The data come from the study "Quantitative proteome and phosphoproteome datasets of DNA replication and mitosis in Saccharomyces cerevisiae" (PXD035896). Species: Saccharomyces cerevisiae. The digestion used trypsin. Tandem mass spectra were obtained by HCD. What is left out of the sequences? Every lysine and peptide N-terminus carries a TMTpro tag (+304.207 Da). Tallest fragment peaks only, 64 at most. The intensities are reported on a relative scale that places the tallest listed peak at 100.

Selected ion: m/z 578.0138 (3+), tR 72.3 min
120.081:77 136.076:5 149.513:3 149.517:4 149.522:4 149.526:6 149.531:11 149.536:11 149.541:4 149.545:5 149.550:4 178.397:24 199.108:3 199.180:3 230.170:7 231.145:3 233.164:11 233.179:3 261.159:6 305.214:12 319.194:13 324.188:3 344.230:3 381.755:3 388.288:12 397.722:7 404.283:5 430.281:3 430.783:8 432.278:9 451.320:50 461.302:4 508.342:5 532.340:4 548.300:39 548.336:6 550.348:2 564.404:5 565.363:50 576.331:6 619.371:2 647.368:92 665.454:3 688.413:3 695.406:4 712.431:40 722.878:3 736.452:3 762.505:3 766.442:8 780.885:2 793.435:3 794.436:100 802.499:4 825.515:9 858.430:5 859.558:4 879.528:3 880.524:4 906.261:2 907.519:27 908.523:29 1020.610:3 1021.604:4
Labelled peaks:
- 451.320: y(1)
- 565.363: y(2)
- 712.431: y(3)
- 825.515: y(4)
- 548.300: b(3)
- 647.368: b(4)
- 794.436: b(5)
- 907.519: b(6)
- 1020.610: b(7)
- 548.336: y(2)-NH3
- 695.406: y(3)-NH3
- 619.371: a(4)
- 766.442: a(5)
- 879.528: a(6)
- 233.164: int(FL-CO)
- 261.159: int(FL)
- 120.081: immonium F
- 305.214: whole tag
- 908.523: b(6) isotope
Peptide: GADVFLLFNK - confident
Molecular formula: C70[13C]14H132N14[15N]4O20 | Precursor error: -1.2 ppm | Cleavages seen: 7 of 9 | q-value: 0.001 | Protein's organism: Saccharomyces cerevisiae | Measured neutral mass: 1731.020 Da | Residues the ladder does not order: G1-D3